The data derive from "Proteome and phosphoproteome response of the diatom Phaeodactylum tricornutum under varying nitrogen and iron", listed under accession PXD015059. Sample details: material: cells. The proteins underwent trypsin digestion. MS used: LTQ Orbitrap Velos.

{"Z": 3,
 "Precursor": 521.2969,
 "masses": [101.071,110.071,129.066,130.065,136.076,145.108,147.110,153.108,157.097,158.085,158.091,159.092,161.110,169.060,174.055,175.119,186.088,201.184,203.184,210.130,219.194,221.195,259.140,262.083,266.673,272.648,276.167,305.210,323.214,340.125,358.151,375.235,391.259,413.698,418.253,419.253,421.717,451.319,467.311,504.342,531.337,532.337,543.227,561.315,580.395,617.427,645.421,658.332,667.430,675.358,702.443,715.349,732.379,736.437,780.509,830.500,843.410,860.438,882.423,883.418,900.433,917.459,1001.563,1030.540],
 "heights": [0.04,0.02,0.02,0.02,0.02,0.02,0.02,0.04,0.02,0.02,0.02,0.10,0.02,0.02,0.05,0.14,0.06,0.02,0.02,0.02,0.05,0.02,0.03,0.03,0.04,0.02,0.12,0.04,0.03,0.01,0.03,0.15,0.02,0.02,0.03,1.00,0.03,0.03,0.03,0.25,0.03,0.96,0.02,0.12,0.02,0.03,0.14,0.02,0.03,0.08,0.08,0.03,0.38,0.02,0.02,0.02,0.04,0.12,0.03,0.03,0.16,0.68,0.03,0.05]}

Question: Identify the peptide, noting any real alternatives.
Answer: [+304.2054]-NLLGQGNWVTR
Probability correct: 99%

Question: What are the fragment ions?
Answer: 175.119 [y1], 276.167 [y2], 375.235 [y3], 561.315 [y4], 675.358 [y5], 732.379 [y6], 860.438 [y7], 917.459 [y8], 1030.540 [y9], 419.253 [b1], 532.337 [b2], 645.421 [b3], 702.443 [b4], 830.500 [b5], 1001.563 [b7], 158.091 [y1-NH3], 259.140 [y2-NH3], 272.648 [y4-NH3 2+], 658.332 [y5-NH3], 715.349 [y6-NH3], 843.410 [y7-NH3], 421.717 [y7-H2O 2+], 900.433 [y8-NH3], 391.259 [a1], 504.342 [a2], 617.427 [a3], 186.088 [int GQ], 358.151 [int GNW], 101.071 [Q immonium], 159.092 [W immonium], 305.210 [tag ion]

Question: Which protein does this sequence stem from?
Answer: Uncharacterized protein (PHATRDRAFT_49264, B7GA13), residues 433 to 443.